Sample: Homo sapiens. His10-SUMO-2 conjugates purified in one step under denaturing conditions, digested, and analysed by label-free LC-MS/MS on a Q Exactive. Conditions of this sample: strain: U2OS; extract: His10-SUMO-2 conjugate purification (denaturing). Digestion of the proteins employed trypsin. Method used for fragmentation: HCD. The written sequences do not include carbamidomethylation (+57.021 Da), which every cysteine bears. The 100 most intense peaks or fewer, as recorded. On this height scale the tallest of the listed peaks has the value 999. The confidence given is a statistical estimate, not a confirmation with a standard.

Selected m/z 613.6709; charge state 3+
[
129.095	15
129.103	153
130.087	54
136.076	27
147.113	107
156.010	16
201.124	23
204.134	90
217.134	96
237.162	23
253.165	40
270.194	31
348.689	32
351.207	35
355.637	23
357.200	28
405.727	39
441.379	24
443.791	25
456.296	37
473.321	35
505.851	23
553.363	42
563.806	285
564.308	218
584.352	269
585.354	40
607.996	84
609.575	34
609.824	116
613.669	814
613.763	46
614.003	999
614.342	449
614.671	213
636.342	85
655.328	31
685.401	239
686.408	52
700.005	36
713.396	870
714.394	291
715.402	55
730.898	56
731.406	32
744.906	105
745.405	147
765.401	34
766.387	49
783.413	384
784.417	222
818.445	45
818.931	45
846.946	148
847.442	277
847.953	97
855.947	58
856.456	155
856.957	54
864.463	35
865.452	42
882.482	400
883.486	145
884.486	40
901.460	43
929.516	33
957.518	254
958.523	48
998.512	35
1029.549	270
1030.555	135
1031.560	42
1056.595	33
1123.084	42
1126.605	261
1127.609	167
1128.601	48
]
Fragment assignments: 614.00 precursor+++ isotope | 713.40 b6 | 613.67 precursor+++ | 614.34 precursor+++ 2nd isotope | 882.48 y7 | 783.41 y6 | 714.39 b6 isotope | 563.81 y9++ | 847.44 b14++ isotope | 1029.55 y8 | 584.35 b5 | 1126.61 y9 | 957.52 b8 | 685.40 a6 | 784.42 y6 isotope | 564.31 y9++ isotope | 1127.61 y9 isotope | 129.10 y1-H2O | 846.95 b14++ | 745.41 b12++ isotope | 883.49 y7 isotope | 1030.56 y8 isotope | 147.11 y1 | 744.91 b12++ | 204.13 y2 | 636.34 y5 | 608.00 precursor-NH3+++ | 715.40 b6 2nd isotope | 130.09 y1-NH3 | 686.41 a6 isotope | 766.39 y6-NH3 | 958.52 b8 isotope | 818.45 b13++ | 865.45 y7-NH3 | 1031.56 y8 2nd isotope | 884.49 y7 2nd isotope | 585.35 b5 isotope | 253.17 b2-NH3 | 405.73 b7++ | 456.30 b4 | 864.46 y7-H2O | 351.21 y3 | 765.40 y6-H2O | 1056.60 b9 | 929.52 a8 | 348.69 b6-NH3++ | 270.19 b2 | 357.20 b6++
Likeliest peptide: LRVSQEPFVFREFGK [0.99]
Modified residues: none
Formula: C86H131N23O22
Precursor error: +3.8 ppm
Share of listed intensity explained: 85%
Bonds covered: 11 of 14
Measured neutral mass: 1837.991 Da